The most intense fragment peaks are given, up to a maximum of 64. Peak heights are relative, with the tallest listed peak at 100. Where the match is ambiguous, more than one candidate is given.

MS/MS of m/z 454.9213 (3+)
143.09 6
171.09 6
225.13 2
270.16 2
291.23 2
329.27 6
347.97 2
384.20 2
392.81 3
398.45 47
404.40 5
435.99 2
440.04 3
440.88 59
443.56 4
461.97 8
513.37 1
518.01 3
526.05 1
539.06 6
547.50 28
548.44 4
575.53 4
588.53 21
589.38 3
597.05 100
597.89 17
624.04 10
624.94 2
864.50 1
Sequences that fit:
- GIVK[+43.0058]DIIHDPGR (fairly confident, 90%)
Modified residues: carbamylation on K4; Bonds covered: 7 of 11; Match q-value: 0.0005; Order not fixed by the main ion series: G1-I2, H8-D9, P10-R12
Peak identities:
- y3, 329.27
- y5++, 291.23
- y6++, 347.97
- y7++, 404.40
- y8++, 461.97
- y9++, 547.50
- y10++, 597.05
- y10+++, 398.45
- b2, 171.09
- b3, 270.16
- b9++, 518.01
- a2, 143.09

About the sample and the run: Species in the dataset: Homo sapiens and Mus musculus. Sample conditions: method: CID, ion trap MS/MS peak list (MaxQuant). The sample was digested using trypsin. Expect fragment mass errors of up to 0.5 m/z.